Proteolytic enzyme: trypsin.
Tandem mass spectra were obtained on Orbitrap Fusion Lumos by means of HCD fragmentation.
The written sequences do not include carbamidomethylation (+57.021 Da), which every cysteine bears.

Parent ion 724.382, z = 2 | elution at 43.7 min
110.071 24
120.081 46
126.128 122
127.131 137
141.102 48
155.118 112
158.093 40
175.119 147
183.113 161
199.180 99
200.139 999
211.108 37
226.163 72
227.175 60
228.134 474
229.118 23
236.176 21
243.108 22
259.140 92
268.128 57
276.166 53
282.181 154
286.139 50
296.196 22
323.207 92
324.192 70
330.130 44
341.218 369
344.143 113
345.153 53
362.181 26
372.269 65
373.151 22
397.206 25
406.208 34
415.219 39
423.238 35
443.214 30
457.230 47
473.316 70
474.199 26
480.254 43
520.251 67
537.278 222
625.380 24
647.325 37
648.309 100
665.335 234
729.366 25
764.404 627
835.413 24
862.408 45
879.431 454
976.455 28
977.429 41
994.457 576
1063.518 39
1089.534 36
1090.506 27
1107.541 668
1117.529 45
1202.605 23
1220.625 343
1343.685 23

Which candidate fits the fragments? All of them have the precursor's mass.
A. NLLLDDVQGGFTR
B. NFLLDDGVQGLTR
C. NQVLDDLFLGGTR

A
A count of matched b and y ions gives 13 for A, 3 for B and 3 for C.

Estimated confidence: 99%
Labelled peaks:
ion	m/z
imm. F	120.081
y1-NH3	158.093
y1	175.119
int LL-CO	199.180
a2	200.139
b2-NH3	211.108
int LL	227.175
b2	228.134
int LD	229.118
int QGG	243.108
y2-NH3	259.140
y2	276.166
b3-H2O	323.207
b3-NH3	324.192
int DDV	330.130
b3	341.218
int LDD	344.143
y3-NH3	406.208
y3	423.238
int LDDV	443.214
int LLDD	457.230
y4	480.254
y5-NH3	520.251
y5	537.278
y6-H2O	647.325
y6-NH3	648.309
y6	665.335
y7	764.404
y8-NH3	862.408
y8	879.431
y9-H2O	976.455
y9-NH3	977.429
y9	994.457
y10-H2O	1089.534
y10-NH3	1090.506
y10	1107.541
y11-H2O	1202.605
y11	1220.625